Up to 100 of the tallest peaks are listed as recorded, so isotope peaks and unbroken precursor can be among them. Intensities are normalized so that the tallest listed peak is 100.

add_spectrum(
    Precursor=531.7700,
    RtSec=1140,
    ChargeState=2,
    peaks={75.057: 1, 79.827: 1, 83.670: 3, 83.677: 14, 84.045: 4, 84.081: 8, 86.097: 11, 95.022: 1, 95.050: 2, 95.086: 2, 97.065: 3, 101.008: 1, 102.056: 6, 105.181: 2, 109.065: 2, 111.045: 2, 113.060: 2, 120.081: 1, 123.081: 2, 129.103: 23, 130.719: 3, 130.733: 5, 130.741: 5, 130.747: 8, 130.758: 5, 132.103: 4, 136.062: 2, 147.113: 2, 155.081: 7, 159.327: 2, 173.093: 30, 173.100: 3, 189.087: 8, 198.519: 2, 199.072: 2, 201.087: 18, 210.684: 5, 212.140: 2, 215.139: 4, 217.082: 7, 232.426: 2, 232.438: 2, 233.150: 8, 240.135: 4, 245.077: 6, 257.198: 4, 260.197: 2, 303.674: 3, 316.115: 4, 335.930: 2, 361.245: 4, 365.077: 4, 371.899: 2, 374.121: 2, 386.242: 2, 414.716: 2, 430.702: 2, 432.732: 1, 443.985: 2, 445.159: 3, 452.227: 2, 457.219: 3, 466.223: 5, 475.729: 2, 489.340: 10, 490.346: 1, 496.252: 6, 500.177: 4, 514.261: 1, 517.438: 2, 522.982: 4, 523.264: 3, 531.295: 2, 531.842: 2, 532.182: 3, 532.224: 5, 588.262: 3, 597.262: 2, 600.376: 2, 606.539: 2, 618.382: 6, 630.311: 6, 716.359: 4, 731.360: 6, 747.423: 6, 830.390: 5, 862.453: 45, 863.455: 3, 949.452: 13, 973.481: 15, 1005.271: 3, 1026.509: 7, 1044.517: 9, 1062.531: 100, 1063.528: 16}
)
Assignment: AEDEEKKTL
Probability correct: 0.99
PTMs: none; Molecular formula: C44H75N11O19; Theoretical neutral mass: 1061.5241 Da; Matched intensity: 57%; Neutral mass: 1061.525 Da; Stretches of unproven order: none
Explained peaks: 1062.53 [p], 862.45 [y7], 173.09 [a2], 201.09 [b2], 1063.53 [p isotope], 973.48 [y8-H2O], 86.10 [imm L/I], 489.34 [y4], 84.08 [imm K-NH3], 233.15 [y2], 747.42 [y6], 102.06 [imm E], 618.38 [y5], 496.25 [y8^2+], 466.22 [b8^2+], 830.39 [b7], 84.05 [imm E-H2O], 316.12 [b3], 215.14 [y2-H2O], 361.25 [y3], 132.10 [y1], 445.16 [b4], 457.22 [b8-H2O^2+], 863.46 [y7 isotope], 600.38 [y5-H2O], 374.12 [internal EDE], 386.24 [internal EKK], 490.35 [y4 isotope]

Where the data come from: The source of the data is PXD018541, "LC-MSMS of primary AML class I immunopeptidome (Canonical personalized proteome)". Sample: Homo sapiens. Sample details: material: xenograft tumor from NSG mouse; clinical group: acute myeloid leukemia; extract: MHC class I peptides. The peptides were measured without protease digestion. Acquisition instrument: Q Exactive HF.